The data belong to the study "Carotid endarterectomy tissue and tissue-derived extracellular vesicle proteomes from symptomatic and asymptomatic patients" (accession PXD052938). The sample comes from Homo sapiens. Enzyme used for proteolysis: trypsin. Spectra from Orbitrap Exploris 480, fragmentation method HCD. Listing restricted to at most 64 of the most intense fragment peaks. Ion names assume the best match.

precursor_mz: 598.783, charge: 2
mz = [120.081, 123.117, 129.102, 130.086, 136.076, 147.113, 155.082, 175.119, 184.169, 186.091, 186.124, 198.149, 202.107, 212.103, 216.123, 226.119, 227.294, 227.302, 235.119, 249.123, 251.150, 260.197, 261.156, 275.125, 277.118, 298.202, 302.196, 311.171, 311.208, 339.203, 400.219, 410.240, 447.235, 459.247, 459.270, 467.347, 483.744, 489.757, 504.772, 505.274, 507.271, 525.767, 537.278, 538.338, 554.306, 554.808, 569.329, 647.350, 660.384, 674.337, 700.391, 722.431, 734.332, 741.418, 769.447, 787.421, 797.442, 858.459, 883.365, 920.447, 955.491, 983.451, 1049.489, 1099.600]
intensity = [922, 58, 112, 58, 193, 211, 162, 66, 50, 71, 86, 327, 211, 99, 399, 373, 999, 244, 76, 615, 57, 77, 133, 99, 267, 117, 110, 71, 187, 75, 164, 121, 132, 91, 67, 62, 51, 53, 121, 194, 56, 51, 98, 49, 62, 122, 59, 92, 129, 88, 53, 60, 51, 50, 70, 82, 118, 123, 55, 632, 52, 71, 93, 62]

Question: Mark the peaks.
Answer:
120.08	Imm-F
129.10	y_1-H2O
130.09	y_1-NH3
147.11	y_1
249.12	a_2
261.16	y_2
277.12	b_2
447.24	y_3
647.35	y_5
920.45	y_8
1049.49	y_9

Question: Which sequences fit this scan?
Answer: FEGSESLWNK
Probability: 99%

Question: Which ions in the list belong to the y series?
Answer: y1, y2, y3, y5, y8 and y9.